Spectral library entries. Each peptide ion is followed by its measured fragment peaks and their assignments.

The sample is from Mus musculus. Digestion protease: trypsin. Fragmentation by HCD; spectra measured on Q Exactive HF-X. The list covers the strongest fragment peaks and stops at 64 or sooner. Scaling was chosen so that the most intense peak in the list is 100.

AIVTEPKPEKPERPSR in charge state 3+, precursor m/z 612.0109
(129.102,12)
(147.112,3)
(157.133,28) a2
(175.119,10) y1
(183.113,4) internal VT-H2O
(185.128,29) b2
(201.123,4) internal VT
(226.155,8) internal PK
(239.176,2)
(251.102,4)
(284.196,6) b3
(294.183,2)
(312.155,3)
(338.183,4)
(356.071,2)
(359.205,2) y3
(367.233,4) b4-H2O
(385.245,3) b4
(435.251,10) y7++
(440.917,5)
(477.928,5)
(496.277,3) b5-H2O
(548.299,15) y9++
(550.636,13) y14+++
(580.759,100)
(660.872,63) y11++
(716.388,5) y12-H2O++
(725.395,7) y12++
(775.917,32) y13++
(816.451,2) y14-H2O++
(816.943,3) y14-NH3++
(823.330,2)
(825.452,23) y14++
(986.398,1)
(1078.566,2) y9-NH3
(1095.591,2) y9
(1096.580,1)
Posterior probability: 99%

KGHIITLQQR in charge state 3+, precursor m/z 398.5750
(84.045,9) Q-NH3 immonium
(84.081,27) K-NH3 immonium
(86.097,100) L/I immonium
(87.056,1)
(110.072,29) H immonium
(120.081,22)
(129.102,38)
(136.076,13)
(175.119,23) y1
(185.165,22)
(216.098,4)
(235.119,6)
(251.150,7) internal HI
(252.668,8)
(261.181,5)
(286.151,6) y2-NH3
(303.177,11) y2
(323.183,15) b3
(381.226,13)
(382.228,13)
(400.230,21)
(414.209,8) y3-NH3
(419.241,9) b4-NH3
(431.236,25) y3
(436.267,20) b4
(544.321,16) y4
(568.361,3)
(579.323,5)
(581.345,3)
(582.345,9)
(601.347,3)
(628.350,3)
(632.388,3) b6-H2O
(645.368,34) y5
(676.343,2)
(722.371,2)
(758.452,4) y6
(789.418,1)
Posterior probability: 99%

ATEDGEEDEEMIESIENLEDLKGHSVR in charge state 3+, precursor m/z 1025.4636
(216.098,15)
(221.092,15)
(231.097,17) internal TE
(245.076,30) internal ED
(259.093,14) internal EE
(284.123,44) b3-H2O
(302.095,19)
(343.206,14) y3-H2O
(346.124,22) internal TED
(350.134,15)
(361.218,27) y3
(374.121,17) internal EED
(413.130,21)
(417.161,24) b4
(431.138,24) internal EDGE
(456.171,15) b5-H2O
(485.282,26)
(498.279,18) y4
(505.160,9) internal DEEM
(555.300,77) y5
(585.212,26) b6-H2O
(586.328,9)
(654.393,25)
(677.868,17)
(683.397,24) y6
(689.365,15)
(698.859,18) y12++
(699.368,21)
(735.381,18)
(776.406,28)
(796.483,49) y7
(798.919,46) y14++
(847.436,16)
(854.930,15) y15-NH3++
(863.443,67) y15++
(874.431,24)
(911.505,36) y8
(919.985,41) y16++
(920.483,59) y16++ isotope
(985.505,59) y17++
(1040.551,45) y9
(1050.027,44) y18++
(1114.548,51) y19++
(1154.515,49)
(1172.071,69) y20++
(1228.078,31) y21-NH3++
(1236.596,73) y21++
(1237.083,100)
(1267.653,34)
(1329.612,68) y23++
(1387.634,81)
(1396.728,58) y12
(1443.147,20) y25-NH3++
(1443.627,23)
(1451.632,26) y25++
(1491.628,27)
(1509.783,15) y13
(1556.148,9)
(1596.830,33) y14
(1620.890,12)
(1621.886,14)
(1725.882,37) y15
(1727.858,15)
(1838.919,11)
Posterior probability: 99%